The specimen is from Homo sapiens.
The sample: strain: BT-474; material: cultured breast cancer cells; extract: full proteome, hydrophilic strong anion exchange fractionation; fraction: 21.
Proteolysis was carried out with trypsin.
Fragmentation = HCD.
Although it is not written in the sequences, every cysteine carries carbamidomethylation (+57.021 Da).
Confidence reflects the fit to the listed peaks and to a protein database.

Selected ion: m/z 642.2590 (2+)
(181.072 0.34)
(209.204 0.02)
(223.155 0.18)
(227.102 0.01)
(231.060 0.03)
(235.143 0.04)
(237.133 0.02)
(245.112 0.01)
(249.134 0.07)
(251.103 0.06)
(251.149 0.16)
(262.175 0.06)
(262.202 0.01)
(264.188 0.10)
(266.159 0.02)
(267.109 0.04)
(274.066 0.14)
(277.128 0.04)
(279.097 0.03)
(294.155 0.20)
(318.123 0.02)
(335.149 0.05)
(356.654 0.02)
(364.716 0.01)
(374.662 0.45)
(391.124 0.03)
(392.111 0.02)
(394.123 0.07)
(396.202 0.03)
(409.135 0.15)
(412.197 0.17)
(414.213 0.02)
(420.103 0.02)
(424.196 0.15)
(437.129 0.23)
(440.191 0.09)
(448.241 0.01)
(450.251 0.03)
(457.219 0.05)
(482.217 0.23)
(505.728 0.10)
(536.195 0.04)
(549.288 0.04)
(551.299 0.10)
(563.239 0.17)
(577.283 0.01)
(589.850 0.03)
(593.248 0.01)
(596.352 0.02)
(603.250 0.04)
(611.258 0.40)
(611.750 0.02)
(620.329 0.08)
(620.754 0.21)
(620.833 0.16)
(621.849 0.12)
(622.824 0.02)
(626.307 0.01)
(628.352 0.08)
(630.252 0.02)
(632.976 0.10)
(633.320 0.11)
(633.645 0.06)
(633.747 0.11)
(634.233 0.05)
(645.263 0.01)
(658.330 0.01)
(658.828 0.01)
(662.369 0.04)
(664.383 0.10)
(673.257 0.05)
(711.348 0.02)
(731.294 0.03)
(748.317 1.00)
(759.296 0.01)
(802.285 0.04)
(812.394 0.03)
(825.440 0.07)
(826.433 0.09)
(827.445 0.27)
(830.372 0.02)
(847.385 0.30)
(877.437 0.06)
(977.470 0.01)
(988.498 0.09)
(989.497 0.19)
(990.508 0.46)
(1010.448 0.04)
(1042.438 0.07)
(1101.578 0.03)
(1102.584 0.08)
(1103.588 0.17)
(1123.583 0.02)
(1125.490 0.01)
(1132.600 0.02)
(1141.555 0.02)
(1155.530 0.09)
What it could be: {"[Carbamyl]-DDYVHEFCR": 0.99}
Modified residues: carbamylation on the N-terminus
Elemental formula: C54H74N16O19S
Error: -0.2 ppm
Intensity explained: 42%
Cleavages seen: 7 of 8
Protein: NEDD8-activating enzyme E1 regulatory subunit (NAE1, Q13564)
Protein positions: 476-484
Species: Homo sapiens
Precursor neutral mass: 1282.503 Da
Order not fixed by the main ion series: C8-R9
Fragment matches:
  237.133 internal VH
  251.103 internal DY-CO
  267.109 internal HE
  274.066 b2
  279.097 internal DY
  318.123 y2-NH3
  335.149 y2
  374.662 y5^2+
  409.135 a3
  424.196 y6^2+
  437.129 b3
  482.217 y3
  505.728 y7^2+
  536.195 b4
  563.239 y8^2+
  593.248 y4-H2O
  611.258 y4
  633.747 prec-NH3^2+
  645.263 a5
  673.257 b5
  731.294 y5-NH3
  748.317 y5
  847.385 y6
  1010.448 y7